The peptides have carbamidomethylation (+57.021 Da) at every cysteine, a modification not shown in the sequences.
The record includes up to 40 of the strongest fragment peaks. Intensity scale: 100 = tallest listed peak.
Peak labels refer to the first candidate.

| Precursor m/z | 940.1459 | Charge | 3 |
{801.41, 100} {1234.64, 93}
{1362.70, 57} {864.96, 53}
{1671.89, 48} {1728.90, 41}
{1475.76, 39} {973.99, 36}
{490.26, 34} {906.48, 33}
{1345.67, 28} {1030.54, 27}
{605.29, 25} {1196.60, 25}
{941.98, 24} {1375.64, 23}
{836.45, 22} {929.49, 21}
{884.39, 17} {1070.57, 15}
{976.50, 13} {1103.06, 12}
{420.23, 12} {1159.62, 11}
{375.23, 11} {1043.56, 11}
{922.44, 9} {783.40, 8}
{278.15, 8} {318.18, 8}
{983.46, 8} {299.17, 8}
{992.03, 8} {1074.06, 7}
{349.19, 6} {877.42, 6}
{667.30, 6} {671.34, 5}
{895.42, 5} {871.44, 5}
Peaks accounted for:
| m/z | ion |
|---|---|
| 375.23 | y3 |
| 490.26 | y4 |
| 605.29 | y5 |
| 801.41 | y7 |
| 929.49 | y8 |
| 1030.54 | y9 |
| 1234.64 | y11 |
| 1362.70 | y12 |
| 1475.76 | y13 |
| 1671.89 | y15 |
| 836.45 | y15 2+ |
| 1728.90 | y16 |
| 864.96 | y16 2+ |
| 973.99 | y18 2+ |
| 1074.06 | y20 2+ |
| 1196.60 | y23 2+ |
| 299.17 | b3 |
| 783.40 | y7-H2O |
| 1159.62 | y10-H2O |
| 1345.67 | y12-NH3 |
Putative IDs:
- AVQQSTGTVAM[+15.9949]GPVIQGFTKPVN[+0.9840]DLSR (0.99)
Modifications: oxidation on M11 and deamidation on N23 | Elemental formula: C121H200N34O41S | Monoisotopic mass: 2817.4331 Da | Error: -6.1 ppm | Share of listed intensity explained: 75% | Bond coverage: 15 of 26 | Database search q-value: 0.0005 | Protein match: Phosphate acetyltransferase (PPAR00522_LOCUS16379, A0A7S0VCB8) | Location: 531-557 | Measured neutral mass: 2817.416 Da | Stretches of unproven order: A1-Q3, S5-G7, T8-V9, A10-M11, P13-V14, G17-F18, P21-V22, L25-R27

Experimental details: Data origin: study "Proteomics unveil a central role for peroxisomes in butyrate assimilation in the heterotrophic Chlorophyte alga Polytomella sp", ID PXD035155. Species of origin: Polytomella sp. SAG 198.80. Proteins were cut into peptides with trypsin. Spectrometer: Q Exactive HF.